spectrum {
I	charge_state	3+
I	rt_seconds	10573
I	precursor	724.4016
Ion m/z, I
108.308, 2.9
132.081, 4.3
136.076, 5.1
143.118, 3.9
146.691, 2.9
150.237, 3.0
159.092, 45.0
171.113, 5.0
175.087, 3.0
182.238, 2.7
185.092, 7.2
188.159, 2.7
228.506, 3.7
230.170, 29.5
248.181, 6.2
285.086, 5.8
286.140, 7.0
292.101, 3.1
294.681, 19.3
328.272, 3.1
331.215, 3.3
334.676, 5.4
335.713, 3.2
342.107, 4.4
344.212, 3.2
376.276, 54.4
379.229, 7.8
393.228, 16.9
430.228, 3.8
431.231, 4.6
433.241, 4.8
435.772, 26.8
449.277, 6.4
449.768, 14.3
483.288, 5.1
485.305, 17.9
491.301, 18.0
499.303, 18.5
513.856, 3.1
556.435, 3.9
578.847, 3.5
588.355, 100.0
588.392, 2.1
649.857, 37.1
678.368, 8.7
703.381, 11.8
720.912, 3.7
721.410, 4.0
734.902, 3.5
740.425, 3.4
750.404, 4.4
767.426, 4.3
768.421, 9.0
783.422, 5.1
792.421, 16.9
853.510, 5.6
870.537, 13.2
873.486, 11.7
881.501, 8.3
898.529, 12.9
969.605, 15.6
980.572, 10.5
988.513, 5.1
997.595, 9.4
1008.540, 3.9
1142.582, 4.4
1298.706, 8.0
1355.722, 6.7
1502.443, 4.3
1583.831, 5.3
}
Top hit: [TMT6plex]-NRPTSIVWDGLDPDK[TMT6plex]
Probability: 0.99
Modifications: a TMT 6/10/11-plex tag on the N-terminus and a TMT 6/10/11-plex tag on K15; Chemical formula: C91[13C]8H157N23[15N]2O29; Precursor error: +1.9 ppm; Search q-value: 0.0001; Protein's organism: Oryctolagus cuniculus; Observed mass: 2170.183 Da; Order not fixed by the main ion series: R2-S5
Fragment ions:
ion	m/z
internal GL-CO	143.12
imm W	159.09
internal GL	171.11
whole tag	230.17
internal PTS	286.14
y3²⁺	294.68
b1	344.21
y1	376.28
b5²⁺	393.23
b6²⁺	449.77
b2-NH3	483.29
y2	491.30
b7²⁺	499.30
y3	588.36
b9²⁺	649.86
b10²⁺	678.37
y4	703.38
b11²⁺	734.90
b5-H2O	767.43
b5-NH3	768.42
b12-H2O²⁺	783.42
b12²⁺	792.42
a6	870.54
y6	873.49
b6-NH3	881.50
b6	898.53
a7	969.61
b7-NH3	980.57
y7	988.51
b7	997.60
b9	1298.71
b10	1355.72
b12	1583.83

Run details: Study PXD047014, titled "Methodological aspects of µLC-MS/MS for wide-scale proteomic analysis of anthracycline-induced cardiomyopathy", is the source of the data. Organism: Oryctolagus cuniculus. Sample conditions: strain: New Zealand White; material: left ventricular myocardium; tmt channels: daunorubicin-treated and saline control, 3 animals each. Protein digestion was performed with trypsin. Fragmentation: HCD; instrument: Q Exactive.